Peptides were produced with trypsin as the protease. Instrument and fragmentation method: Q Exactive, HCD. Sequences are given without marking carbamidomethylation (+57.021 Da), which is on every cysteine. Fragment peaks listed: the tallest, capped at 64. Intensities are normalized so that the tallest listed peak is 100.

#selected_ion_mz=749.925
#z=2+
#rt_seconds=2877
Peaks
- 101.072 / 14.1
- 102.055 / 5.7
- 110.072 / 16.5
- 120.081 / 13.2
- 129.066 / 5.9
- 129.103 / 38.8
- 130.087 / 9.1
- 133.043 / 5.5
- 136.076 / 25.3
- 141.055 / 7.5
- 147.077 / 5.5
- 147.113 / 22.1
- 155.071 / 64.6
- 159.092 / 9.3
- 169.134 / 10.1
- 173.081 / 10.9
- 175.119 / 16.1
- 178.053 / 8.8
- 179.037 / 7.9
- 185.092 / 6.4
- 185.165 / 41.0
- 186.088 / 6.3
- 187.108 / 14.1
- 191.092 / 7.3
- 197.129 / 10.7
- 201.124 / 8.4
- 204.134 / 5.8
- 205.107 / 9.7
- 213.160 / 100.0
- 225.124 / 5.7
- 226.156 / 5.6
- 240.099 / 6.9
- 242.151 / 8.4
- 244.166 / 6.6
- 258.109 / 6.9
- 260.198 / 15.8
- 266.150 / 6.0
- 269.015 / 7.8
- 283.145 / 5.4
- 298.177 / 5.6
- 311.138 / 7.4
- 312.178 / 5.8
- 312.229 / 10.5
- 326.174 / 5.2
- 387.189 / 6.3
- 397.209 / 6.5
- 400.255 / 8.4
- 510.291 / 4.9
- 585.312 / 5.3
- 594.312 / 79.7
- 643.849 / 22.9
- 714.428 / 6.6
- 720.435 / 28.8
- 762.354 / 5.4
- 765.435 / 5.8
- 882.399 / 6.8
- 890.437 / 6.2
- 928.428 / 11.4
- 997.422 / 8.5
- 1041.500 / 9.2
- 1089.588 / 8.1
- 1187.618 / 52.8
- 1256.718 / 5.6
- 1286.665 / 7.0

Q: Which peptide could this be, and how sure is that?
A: VIVPSLKDEEEIK
Match confidence: 99%

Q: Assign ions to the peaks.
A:
102.055: imm. E
129.103: y1-H2O
130.087: y1-NH3
147.113: y1
169.134: int. VP-CO
185.092: int. PS
185.165: a2
197.129: int. VP
201.124: int. SL
213.160: b2
260.198: y2
298.177: int. PSL
312.229: b3
585.312: y10-H2O^2
594.312: y10^2
643.849: y11^2
762.354: y6
1187.618: y10

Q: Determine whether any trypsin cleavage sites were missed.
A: 1 (after K7).

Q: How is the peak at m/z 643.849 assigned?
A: Peak at m/z 643.849, assigned y11^2: the last 11 residues (VPSLKDEEEIK), charge 2+.

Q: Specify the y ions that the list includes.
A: y1, y2, y6, y10 and y11.

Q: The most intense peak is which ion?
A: m/z 213.160 is b2: the first 2 residues (VI), charge 1+.